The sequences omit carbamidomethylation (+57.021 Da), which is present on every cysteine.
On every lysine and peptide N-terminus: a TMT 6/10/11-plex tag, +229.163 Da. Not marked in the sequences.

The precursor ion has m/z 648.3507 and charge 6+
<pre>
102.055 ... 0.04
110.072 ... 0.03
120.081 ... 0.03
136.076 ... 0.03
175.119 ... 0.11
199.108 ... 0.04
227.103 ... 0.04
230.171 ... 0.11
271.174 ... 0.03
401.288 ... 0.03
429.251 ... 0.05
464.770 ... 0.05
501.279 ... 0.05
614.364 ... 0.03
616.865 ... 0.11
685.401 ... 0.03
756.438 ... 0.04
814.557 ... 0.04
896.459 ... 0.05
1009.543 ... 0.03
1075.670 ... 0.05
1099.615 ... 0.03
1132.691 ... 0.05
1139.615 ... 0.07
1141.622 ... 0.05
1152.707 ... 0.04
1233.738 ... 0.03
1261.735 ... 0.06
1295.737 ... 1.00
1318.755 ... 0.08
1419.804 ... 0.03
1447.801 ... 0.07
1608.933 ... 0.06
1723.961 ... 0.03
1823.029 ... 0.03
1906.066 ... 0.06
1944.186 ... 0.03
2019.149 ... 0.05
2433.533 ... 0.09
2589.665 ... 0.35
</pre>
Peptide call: KLNFNGEGEPEELM(ox)VDNWRPAQPLKNR, 0.90
PTMs: oxidation on M14; Molecular formula: C163[13C]12H277N44[15N]3O50S; Calculated monoisotopic mass: 3884.0612 Da; Explained intensity: 30%; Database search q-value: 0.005; Organism: Homo sapiens
Fragment assignments: 175.119 [y_1 +R]; 1152.707 [y_8]; 1608.933 [y_11 +NWR]; 1723.961 [y_12 +D]; 1823.029 [y_13 +V]; 814.557 [b_3 +KLN]; 1075.670 [b_5 +FN]; 1132.691 [b_6 +G]; 1261.735 [b_7 +E]; 1318.755 [b_8 +G]; 1447.801 [b_9 +E]; 1906.066 [y_14-CH4SO]; 2019.149 [y_15-CH4SO]; 1233.738 [a_7]; 1419.804 [a_9]; 102.055 [immonium E]; 120.081 [immonium F]; 230.171 [intact tag]

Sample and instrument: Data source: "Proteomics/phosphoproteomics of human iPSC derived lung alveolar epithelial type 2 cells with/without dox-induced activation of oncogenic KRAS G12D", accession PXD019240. Sample source (organism): Homo sapiens. Human iPSC-derived alveolar epithelial type 2 cells (iAEC2s) engineered with a doxycycline-inducible oncogenic KRAS G12D cassette were used to model the earliest events of lung adenocarcinoma initiation. Dox-exposed and vehicle-exposed cells were compared by TMT-labelled deep proteomics and phosphoproteomics; all eight samples were pooled in one TMT set, so every run holds both conditions. Sample conditions: strain: iPSC line with NKX2-1 GFP and SFTPC tdTomato reporters; material: iPSC-derived alveolar epithelial type 2 cells; genotype: doxycycline-inducible KRAS G12D in AAVS1; extract: whole proteome; tmt mix: doxycycline vs vehicle. The peptides come from proteins digested with trypsin. Mass spectrometer used: Q Exactive HF-X. Fragment peaks have been charge-reduced to 1+ wherever their charge could be determined.